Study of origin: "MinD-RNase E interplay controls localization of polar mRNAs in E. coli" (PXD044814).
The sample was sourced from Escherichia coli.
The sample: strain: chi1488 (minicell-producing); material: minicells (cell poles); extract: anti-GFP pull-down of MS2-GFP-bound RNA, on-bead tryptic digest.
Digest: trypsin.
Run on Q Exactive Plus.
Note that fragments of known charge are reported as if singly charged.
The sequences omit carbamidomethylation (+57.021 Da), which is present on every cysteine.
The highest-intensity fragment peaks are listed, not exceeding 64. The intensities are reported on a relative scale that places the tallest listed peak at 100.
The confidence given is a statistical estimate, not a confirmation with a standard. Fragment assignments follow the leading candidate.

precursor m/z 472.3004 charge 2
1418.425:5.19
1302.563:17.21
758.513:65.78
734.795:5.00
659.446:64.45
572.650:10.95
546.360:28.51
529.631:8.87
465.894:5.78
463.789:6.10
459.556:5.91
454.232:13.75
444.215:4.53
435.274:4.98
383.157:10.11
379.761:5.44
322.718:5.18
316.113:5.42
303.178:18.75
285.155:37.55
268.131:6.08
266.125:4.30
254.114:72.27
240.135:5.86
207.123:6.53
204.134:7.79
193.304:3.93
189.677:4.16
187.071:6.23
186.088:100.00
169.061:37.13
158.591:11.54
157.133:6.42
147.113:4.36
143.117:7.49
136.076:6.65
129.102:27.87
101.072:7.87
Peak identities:
147.113	y1
204.134	y2
546.360	y5
659.446	y6
758.513	y7
379.761	y7++
186.088	b2
285.155	b3
129.102	y1-H2O
435.274	y8-NH3++
169.061	b2-NH3
268.131	b3-NH3
463.789	precursor-NH3++
101.072	Imm-Q
Proposed sequence: GQVITIKGK 99%
Modified residues: none
Mass error: +0.0 ppm
Protein: Large ribosomal subunit protein uL6 (rplF, P0AG57)
Stretches of unproven order: G1-Q2, T5-K7